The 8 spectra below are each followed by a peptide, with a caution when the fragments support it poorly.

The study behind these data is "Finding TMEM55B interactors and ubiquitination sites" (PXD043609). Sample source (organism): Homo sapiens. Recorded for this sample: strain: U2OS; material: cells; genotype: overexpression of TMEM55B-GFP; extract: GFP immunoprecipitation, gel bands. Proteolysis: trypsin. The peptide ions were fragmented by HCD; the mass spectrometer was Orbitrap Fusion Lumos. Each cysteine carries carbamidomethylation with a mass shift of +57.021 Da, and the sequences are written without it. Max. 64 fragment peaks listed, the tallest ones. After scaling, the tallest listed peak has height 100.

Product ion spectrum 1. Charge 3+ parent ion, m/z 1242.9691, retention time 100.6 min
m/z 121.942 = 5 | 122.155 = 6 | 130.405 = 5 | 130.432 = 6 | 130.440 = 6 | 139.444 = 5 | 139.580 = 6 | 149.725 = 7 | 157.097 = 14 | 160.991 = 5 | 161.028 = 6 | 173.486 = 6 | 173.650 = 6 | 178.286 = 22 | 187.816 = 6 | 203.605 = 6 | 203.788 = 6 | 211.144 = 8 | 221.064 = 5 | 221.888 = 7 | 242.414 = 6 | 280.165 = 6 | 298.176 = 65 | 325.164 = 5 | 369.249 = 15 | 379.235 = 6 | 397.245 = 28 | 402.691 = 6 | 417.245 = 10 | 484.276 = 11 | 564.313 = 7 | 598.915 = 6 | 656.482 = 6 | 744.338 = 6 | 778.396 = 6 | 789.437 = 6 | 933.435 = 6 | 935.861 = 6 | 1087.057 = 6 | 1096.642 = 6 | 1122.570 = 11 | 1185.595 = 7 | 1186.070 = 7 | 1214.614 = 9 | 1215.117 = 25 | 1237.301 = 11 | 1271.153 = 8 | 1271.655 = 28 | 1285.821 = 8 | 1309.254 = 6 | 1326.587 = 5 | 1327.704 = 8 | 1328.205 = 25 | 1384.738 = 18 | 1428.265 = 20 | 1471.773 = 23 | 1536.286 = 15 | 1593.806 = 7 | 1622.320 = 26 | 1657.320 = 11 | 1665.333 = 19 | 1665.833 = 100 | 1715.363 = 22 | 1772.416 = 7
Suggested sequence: SPLVSGDESSLLLNAASTVARPVFTEYQ[Deamidated]ASAFGNVK
Chance of being right: 70%
Observed mass: 3725.885 Da
Ion assignments:
157.10,a2
211.14,internal PL
280.17,b3-H2O
298.18,b3
369.25,a4
379.24,b4-H2O
397.25,b4
417.25,y4
484.28,b5
564.31,y5
1087.06,y20^2+
1122.57,y21^2+
1185.60,b12
1215.12,y23^2+
1237.30,p-NH3^3+
1271.66,y24^2+
1328.21,y25^2+
1384.74,y26^2+
1428.27,y27^2+
1471.77,y28^2+
1536.29,y29^2+
1593.81,y30^2+
1622.32,y31^2+
1657.32,y32-NH3^2+
1665.83,y32^2+
1715.36,y33^2+

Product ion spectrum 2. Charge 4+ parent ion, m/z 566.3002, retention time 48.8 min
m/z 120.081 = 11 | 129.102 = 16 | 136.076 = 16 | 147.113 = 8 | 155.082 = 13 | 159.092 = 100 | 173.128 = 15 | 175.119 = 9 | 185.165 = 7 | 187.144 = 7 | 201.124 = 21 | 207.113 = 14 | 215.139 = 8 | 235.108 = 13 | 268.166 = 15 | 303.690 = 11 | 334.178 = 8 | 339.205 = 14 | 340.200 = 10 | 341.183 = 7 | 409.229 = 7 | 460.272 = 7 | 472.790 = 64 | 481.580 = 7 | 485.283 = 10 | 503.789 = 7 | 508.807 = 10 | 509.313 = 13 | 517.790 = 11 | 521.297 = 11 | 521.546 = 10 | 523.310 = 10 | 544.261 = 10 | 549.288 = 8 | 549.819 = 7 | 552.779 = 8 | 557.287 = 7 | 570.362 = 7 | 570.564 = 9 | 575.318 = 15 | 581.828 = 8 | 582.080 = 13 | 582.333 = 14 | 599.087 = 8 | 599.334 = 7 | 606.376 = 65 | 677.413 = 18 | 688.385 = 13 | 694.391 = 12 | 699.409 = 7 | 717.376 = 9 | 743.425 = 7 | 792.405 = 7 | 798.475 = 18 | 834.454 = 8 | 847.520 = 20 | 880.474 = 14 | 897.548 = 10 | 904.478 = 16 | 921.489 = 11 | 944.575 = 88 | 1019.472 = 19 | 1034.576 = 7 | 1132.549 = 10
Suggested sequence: LSAS[Phospho]PPKSGNLWPGLAPPHKK
Chance of being right: 85%
Close rivals: LSASPPKS[Phospho]GNLWPGLAPPHKK (confidence 5%)
The doubt is over which residue is modified.
Molecular formula: C101H161N28O29P | Observed mass: 2261.172 Da | Residues whose order the peaks leave open: L1-S2, A3-N10, G14-L15, P18-K20
Ion assignments (first sequence):
129.10,y1-H2O
147.11,y1
155.08,internal PG
159.09,W immonium
173.13,a2
201.12,b2
268.17,internal PGL
303.69,y5^2+
339.21,y6^2+
341.18,b4-H3PO4
460.27,internal PPHK
472.79,y9^2+
509.31,y4
517.79,b11-H3PO4^2+
606.38,y5
677.41,y6
847.52,y8
921.49,b10-H3PO4
944.58,y9
1019.47,b10
1034.58,b11-H3PO4
1132.55,b11

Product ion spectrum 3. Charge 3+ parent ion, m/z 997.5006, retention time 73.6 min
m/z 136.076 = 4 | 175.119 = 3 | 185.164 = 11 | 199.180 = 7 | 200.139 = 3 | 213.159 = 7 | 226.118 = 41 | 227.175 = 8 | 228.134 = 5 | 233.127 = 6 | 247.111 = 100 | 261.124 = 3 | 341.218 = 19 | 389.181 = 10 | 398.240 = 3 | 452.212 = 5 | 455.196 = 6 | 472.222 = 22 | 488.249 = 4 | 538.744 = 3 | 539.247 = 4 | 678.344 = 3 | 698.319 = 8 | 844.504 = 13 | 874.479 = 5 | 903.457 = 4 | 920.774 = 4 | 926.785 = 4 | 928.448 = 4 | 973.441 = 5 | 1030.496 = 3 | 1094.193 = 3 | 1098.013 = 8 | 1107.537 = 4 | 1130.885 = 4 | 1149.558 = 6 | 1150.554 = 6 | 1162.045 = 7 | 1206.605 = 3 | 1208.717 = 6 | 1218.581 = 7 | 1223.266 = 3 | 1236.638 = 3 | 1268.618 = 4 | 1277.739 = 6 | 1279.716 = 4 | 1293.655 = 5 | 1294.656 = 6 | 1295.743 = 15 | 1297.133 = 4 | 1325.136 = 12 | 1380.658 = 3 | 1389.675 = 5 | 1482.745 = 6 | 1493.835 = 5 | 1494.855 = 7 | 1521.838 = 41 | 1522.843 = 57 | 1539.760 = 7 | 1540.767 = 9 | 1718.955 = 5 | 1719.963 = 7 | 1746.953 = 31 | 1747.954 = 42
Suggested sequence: LVQGGVIQHITNEYEFRDEYLFYR with an M+1 precursor
Chance of being right: 90%
Molecular formula: C138H201N35O40 | Observed mass: 2989.480 Da (M+1 peak) | Residues whose order the peaks leave open: L1-V2, G5-V6, H9-Y23
Ion assignments:
136.08,Y immonium
175.12,y1
185.16,a2
213.16,b2
341.22,b3
398.24,b4
1098.01,y16^2+
1162.05,y17^2+
1218.58,y18^2+
1325.14,y21^2+
1380.66,y22-NH3^2+

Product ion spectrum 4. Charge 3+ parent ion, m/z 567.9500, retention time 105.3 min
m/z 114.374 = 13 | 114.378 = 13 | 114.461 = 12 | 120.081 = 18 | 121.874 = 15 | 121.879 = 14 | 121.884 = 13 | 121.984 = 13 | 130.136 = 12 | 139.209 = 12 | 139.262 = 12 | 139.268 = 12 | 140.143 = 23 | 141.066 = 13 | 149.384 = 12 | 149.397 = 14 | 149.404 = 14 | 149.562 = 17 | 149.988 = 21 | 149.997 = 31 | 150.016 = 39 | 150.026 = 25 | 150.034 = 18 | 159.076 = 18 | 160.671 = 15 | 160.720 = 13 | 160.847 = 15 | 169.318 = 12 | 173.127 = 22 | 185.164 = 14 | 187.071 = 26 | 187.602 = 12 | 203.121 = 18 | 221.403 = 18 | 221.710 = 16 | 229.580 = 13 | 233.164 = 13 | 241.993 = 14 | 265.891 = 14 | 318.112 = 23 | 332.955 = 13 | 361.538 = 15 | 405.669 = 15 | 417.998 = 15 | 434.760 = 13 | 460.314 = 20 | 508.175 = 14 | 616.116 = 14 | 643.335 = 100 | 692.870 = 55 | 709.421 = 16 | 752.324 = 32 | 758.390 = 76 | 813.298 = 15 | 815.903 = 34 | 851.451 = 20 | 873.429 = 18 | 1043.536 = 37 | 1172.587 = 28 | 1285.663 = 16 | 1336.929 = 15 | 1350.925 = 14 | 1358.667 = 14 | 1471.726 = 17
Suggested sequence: ADMVIEAVFEDLSLK plus a sodium ion in place of a proton (+21.982 Da), site not determined
Chance of being right: 90%
Observed mass: 1700.828 Da
Ion assignments:
120.08,F immonium
159.08,a2
187.07,b2
318.11,b3
460.31,y4
643.34,y11^2+
692.87,y12^2+
758.39,y13^2+
815.90,y14^2+
873.43,y7
1043.54,y9
1172.59,y10
1285.66,y11

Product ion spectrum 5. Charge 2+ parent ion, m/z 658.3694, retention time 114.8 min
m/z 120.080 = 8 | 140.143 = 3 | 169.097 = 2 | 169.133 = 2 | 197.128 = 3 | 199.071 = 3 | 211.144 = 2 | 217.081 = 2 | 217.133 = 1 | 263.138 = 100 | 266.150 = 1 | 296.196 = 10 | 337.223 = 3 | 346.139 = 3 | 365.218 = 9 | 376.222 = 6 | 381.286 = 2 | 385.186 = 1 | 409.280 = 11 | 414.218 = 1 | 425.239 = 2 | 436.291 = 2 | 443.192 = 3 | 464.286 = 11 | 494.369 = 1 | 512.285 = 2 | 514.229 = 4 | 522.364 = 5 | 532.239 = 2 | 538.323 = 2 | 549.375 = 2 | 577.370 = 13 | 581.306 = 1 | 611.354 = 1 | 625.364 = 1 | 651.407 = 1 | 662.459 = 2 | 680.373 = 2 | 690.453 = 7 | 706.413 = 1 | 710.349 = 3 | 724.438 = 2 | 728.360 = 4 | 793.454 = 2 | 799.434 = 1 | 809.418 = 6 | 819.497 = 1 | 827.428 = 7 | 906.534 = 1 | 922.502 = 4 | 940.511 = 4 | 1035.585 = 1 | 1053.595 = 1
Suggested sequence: ESFPAPVVILPF
Chance of being right: 99%
Molecular formula: C66H98N12O16 | Observed mass: 1314.724 Da | Residues whose order the peaks leave open: E1-S2, F3-A5, P6-V7, P11-F12
Ion assignments:
120.08,F immonium
169.10,internal PA
169.13,internal PV-CO
197.13,internal PV
199.07,b2-H2O
211.14,internal LP
217.08,b2
263.14,y2
266.15,internal PAP
296.20,internal PVV
346.14,b3-H2O
365.22,internal PAPV
376.22,y3
409.28,internal PVVI
443.19,b4-H2O
464.29,internal PAPVV
514.23,b5-H2O
522.36,internal PVVIL
532.24,b5
577.37,internal PAPVVI
710.35,b7-H2O
728.36,b7
799.43,a8
809.42,b8-H2O
827.43,b8
922.50,b9-H2O
940.51,b9
1035.59,b10-H2O
1053.60,b10

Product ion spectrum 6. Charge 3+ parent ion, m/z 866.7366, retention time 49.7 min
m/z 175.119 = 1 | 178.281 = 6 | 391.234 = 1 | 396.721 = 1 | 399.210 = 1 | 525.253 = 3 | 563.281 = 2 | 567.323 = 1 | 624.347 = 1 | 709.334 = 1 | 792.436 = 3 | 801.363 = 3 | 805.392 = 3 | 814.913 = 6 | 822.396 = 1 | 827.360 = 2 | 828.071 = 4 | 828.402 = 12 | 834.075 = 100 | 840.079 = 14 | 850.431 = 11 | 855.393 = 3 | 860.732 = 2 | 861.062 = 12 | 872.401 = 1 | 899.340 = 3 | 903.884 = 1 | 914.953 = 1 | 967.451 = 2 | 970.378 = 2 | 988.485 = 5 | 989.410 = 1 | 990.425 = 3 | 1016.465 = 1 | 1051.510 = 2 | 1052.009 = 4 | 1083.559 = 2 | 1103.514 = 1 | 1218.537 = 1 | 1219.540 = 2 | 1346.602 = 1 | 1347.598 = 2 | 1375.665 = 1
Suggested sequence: NQRGS[Phospho]FEAPRYEGSFPAGPPPTR
Chance of being right: 98%
Molecular formula: C111H165N34O37P | Observed mass: 2597.188 Da | Residues whose order the peaks leave open: N1-R3, G4-S5, P9-R10, Y11-E12, G13-F15, P16-A17, P19-T22
Ion assignments:
175.12,y1
396.72,y8^2+
399.21,b3
525.25,b5-H3PO4
563.28,b10-H3PO4^2+
567.32,y5
624.35,y6
709.33,b12-H3PO4^2+
792.44,y8
801.36,b7-H3PO4
814.91,y15^2+
834.08,p-H3PO4^3+
850.43,y16^2+
860.73,p-H2O^3+
861.06,p-NH3^3+
872.40,b8-H3PO4
899.34,b7
903.88,b15^2+
914.95,y17^2+
967.45,b18-H3PO4^2+
970.38,b8
988.49,y18^2+
1051.51,y20-H3PO4^2+
1052.01,y20-H3PO4^2+ M+1
1083.56,y11
1375.67,y13

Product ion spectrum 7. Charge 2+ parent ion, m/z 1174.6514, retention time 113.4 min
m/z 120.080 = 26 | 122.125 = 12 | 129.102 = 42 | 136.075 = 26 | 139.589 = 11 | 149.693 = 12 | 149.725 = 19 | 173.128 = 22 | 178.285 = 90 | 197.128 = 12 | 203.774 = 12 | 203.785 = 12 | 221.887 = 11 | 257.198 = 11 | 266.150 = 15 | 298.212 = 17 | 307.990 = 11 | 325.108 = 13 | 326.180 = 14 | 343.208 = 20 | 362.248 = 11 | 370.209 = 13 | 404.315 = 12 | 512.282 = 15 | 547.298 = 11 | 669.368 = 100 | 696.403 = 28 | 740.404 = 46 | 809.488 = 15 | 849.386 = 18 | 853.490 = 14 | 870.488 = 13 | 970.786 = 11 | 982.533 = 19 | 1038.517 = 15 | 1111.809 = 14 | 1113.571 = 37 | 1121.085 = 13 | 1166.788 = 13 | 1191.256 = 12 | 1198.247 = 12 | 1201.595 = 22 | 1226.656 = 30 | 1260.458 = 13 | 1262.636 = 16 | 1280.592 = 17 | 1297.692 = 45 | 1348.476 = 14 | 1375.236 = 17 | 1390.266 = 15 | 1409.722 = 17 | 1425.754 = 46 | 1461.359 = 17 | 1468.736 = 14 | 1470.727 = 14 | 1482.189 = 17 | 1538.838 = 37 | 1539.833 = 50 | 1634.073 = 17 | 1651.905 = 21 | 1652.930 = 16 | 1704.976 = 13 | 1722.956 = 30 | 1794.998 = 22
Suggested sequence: ALLAGQAALLQALMELAPASAPAR with an M+1 precursor
Chance of being right: 90%
Molecular formula: C104H179N29O30S | Observed mass: 2347.288 Da (M+1 peak) | Residues whose order the peaks leave open: A1-L3, A4-A7, P18-A21, P22-R24
Ion assignments:
298.21,b3
326.18,y3-NH3
343.21,y3
370.21,internal LAGQ
669.37,y7
696.40,b8
740.40,y8
809.49,b9
853.49,y9
982.53,y10
1113.57,y11
1226.66,y12
1297.69,y13
1425.75,y14
1538.84,y15
1539.83,y15 M+1
1651.91,y16
1722.96,y17

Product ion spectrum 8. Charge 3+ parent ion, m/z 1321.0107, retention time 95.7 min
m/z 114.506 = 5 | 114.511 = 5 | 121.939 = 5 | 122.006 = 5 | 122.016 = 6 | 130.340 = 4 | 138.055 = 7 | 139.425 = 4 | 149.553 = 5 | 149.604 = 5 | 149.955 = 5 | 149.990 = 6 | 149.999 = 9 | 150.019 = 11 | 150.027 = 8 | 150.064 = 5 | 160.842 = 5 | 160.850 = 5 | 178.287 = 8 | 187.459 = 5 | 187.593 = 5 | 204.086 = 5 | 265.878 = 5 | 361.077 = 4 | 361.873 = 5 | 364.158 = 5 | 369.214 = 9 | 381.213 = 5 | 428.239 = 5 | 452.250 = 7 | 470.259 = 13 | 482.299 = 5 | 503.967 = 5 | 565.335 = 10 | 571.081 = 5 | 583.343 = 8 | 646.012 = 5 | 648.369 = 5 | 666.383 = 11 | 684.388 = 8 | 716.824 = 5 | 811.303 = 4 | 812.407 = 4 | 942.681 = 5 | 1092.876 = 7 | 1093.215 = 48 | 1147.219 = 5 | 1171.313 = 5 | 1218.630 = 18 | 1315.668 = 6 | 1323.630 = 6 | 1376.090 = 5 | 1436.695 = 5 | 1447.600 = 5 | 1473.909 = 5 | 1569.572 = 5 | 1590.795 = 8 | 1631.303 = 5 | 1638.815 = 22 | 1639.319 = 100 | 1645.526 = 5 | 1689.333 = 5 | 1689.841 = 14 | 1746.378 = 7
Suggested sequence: TPSLALTPPQ[Deamidated]AEQEVDVLDVNVRGPDGCTPLMLASLR
Chance of being right: 20%
Close rivals: TPSLALTPPQAEQEVDVLDVN[Deamidated]VRGPDGCTPLMLASLR (confidence 15%); TPSLALTPPQAEQ[Deamidated]EVDVLDVNVRGPDGCTPLMLASLR (confidence 15%)
The doubt is over which residue is modified.
Observed mass: 3960.010 Da
Ion assignments (first sequence):
369.21,internal PSLA
381.21,b4-H2O
452.25,b5-H2O
470.26,b5
482.30,internal PSLAL
565.34,b6-H2O
583.34,b6
666.38,b7-H2O
684.39,b7
1218.63,y11
1315.67,y12-H2O
1590.80,y29^2+
1639.32,y30^2+
1689.84,y31^2+
1746.38,y32^2+